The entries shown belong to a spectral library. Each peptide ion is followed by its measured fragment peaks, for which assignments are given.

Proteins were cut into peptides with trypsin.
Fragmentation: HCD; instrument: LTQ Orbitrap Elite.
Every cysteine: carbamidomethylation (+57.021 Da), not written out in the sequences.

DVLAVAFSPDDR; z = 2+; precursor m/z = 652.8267
100.20 112
102.06 302
110.07 229
120.08 999 imm F
129.10 295
136.08 112
147.11 196
159.09 364
159.11 250
175.12 629 y1
185.13 201 internal LA
187.11 517 a2
189.09 220
199.07 118
215.10 546 b2
215.14 125
217.08 289
270.15 155
290.15 242 y2
298.14 216
300.12 143 internal SPD
318.13 176
328.19 555 b3
399.22 220 b4
530.33 177
589.26 189 y5
631.38 501
722.35 236
723.35 246
736.33 493 y6
744.47 425
775.71 197
807.36 696 y7
834.49 205
855.47 378
859.49 571
886.43 197
906.42 463 y8
977.47 355 y9
988.53 749
1023.49 206
1083.08 151
1117.58 358
1204.61 628
Match confidence: secure

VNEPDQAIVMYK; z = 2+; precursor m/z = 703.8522
102.05 218 imm E
110.07 224
120.08 139
129.10 583 y1-18
130.09 295 y1-17
136.08 410 imm Y
147.11 708 y1
159.08 138
169.10 217
169.13 125
173.09 148
173.13 177
175.12 223
185.17 234
186.12 216 a2
197.09 212 b2-17
197.13 144
199.11 343
201.09 196
201.12 147
214.12 972 b2
215.14 153
216.10 165
226.08 168
227.10 380
244.09 246
244.17 121
260.20 268
310.18 392 y2
326.14 178 b3-17
341.14 237 internal NEP
343.16 148 b3
411.71 178
412.18 290 internal PDQA
441.22 287 y3
454.25 155
468.25 190
484.80 300
525.27 260 internal PDQAI
532.78 172 y9^2
540.29 394 y4
597.85 994
624.33 228 internal PDQAIV
653.37 130 y5
686.30 159
724.40 138 y6
732.36 128
791.39 128
907.51 182
930.50 201
935.50 183
948.48 315 b9-18
967.50 152 y8
968.60 734
1035.52 289
1048.58 146
1064.54 568 y9
1097.63 127
1120.62 275
1148.60 264
1163.55 120
1194.69 999
1233.70 157
1261.71 170
Match confidence: secure

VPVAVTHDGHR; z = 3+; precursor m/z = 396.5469
102.05 25
110.07 290 imm H
120.08 21
129.10 106
130.09 28
143.12 240 internal VA-28
147.11 26
158.09 18 y1-17
169.13 999 a2
171.11 282 internal VA
175.12 279 y1
195.09 20 internal GH
197.13 406 b2
201.12 31 internal VT
204.13 19
211.12 20 internal TH-28
225.16 21
239.11 76 internal TH
253.09 27 internal HD
253.17 23
268.17 241 internal PVA
270.18 33 internal VAV
272.16 33 internal AVT
289.18 52
303.17 31
311.15 281 y5^2
312.18 36 y2
339.24 53 a4
352.17 21 y3-17
352.67 52 y6-18^2
354.14 30 internal THD
357.52 35
360.69 34
361.67 439 y6^2
363.52 342 y10^3
367.24 60 b4
369.20 417 y3
381.22 27
402.20 29
409.22 24 internal AVTH
411.20 209 y7^2
437.72 94 y8-18^2
446.72 771 y8^2
450.27 25
467.20 26 y4-17
468.28 31 internal PVAVT
484.23 394 y4
487.25 39 y9-18^2
496.26 388 y9^2
522.27 34
524.25 33
544.78 80 y10^2
621.29 301 y5
623.31 31
690.33 23
704.32 32 y6-18
705.31 27 y6-17
718.32 26
722.33 563 y6
804.37 18 y7-17
821.40 217 y7
875.41 30 y8-17
892.44 310 y8
991.50 72 y9
Match confidence: secure

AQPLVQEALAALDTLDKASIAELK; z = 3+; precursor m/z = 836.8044
110.07 128
120.08 121
129.10 216 y1-18
175.12 202
183.08 366 b2-17
183.15 479 internal PL-28
189.77 115
200.10 565 b2
201.12 182 internal SI
211.14 580 internal PL
228.13 167 internal VQ
249.12 121
258.11 218 internal QE
260.14 234
260.20 177 y2
297.16 119 b3
310.21 395 internal PLV
329.14 167 internal QEA
638.35 250 internal PLVQEA
660.39 150 y6
751.42 183
822.47 160
859.52 236 y8
872.00 254 y17^2
936.52 239 y18^2
974.56 179 y9
1050.09 281 y20^2
1060.56 194
1087.63 171 y10
1155.15 999 y22^2
1188.69 189 y11
1303.71 305 y12
1416.79 331 y13
1487.86 519 y14
1558.86 332 y15
1743.01 212 y17
Match confidence: secure

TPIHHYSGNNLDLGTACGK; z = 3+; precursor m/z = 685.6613
110.07 199 imm H
129.10 138 y1-18
133.04 79 imm C(cam)
136.08 165 imm Y
147.11 96 y1
171.11 170 a2
199.11 166 b2
200.14 51 internal NL-28
201.12 91 internal LD-28
204.13 212 y2
212.10 49
228.13 75 internal NL
229.12 59 internal LD
275.13 93 internal HH
312.19 56 b3
346.16 51 y3-18
364.17 619 y3
390.14 49 internal GTAC
435.20 273 y4
440.22 60
447.22 59 b8^2
449.25 118 b4
453.72 56
490.24 87
495.24 55 b9-18^2
504.24 314 b9^2
510.74 75
511.24 83
536.25 216 y5
538.75 241
547.26 126
552.26 84 b10-18^2
552.75 179 b10-17^2
558.31 85 a5
561.26 554 b10^2
568.30 61 b5-18
575.26 88 y6-18
586.31 153 b5
593.27 999 y6
595.29 93
617.81 69
624.80 54
657.80 51
658.30 62
666.80 151 b12-17^2
673.27 56
675.32 183 b12^2
688.35 58 y7-18
696.29 57
706.36 562 y7
731.37 55 b6-18
749.37 117 b6
792.39 57
803.37 96 y8-18
810.32 78
821.38 869 y8
836.41 68 b7
893.43 66 b8
906.41 63
923.42 61
934.47 117 y9
1007.47 176 b9
1104.49 67 b10-17
1121.51 244 b10
Match confidence: secure